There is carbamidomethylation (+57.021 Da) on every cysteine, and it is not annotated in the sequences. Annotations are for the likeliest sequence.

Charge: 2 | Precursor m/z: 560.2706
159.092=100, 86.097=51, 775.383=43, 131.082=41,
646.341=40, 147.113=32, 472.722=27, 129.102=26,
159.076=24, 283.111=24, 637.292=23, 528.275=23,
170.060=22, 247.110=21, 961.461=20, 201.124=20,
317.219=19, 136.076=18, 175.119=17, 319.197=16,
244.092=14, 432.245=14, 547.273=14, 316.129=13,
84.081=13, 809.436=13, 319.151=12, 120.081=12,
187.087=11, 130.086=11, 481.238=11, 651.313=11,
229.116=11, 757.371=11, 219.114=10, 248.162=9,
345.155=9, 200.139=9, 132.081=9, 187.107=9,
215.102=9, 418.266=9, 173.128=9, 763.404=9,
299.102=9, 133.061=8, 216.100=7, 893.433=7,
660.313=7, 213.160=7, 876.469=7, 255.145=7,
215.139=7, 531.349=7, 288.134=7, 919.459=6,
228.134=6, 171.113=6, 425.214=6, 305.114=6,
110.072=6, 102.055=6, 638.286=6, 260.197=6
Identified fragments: 86.097 L/I immonium | 147.113 y1 | 129.102 y1-H2O | 283.111 a2 | 528.275 prec-CH4SO^2+ | 201.124 y4-NH3^2+ | 136.076 Y immonium | 319.197 y3 | 84.081 K-NH3 immonium | 809.436 y7 | 130.086 y1-NH3 | 248.162 y2 | 418.266 y4 | 531.349 y5
Top hit: M(ox)YDYLVATK [fairly high, 90%]
Chemical formula: C51H78N10O16S
Share of listed intensity explained: 27%
Cleavages seen: 6 of 8
Protein match: Aconitate hydratase, mitochondrial (PSYICH_LOCUS15597, A0A9P0GMS2)
Residues: 309-317
Protein's organism: Psylliodes chrysocephalus
Observed mass: 1118.527 Da

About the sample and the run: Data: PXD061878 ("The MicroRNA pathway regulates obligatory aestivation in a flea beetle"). Species sampled: Psylliodes chrysocephalus. The sample: material: whole body, adult females (pool of 4). The protein sample was treated with trypsin for digestion. Fragmentation by HCD; spectra measured on Q Exactive.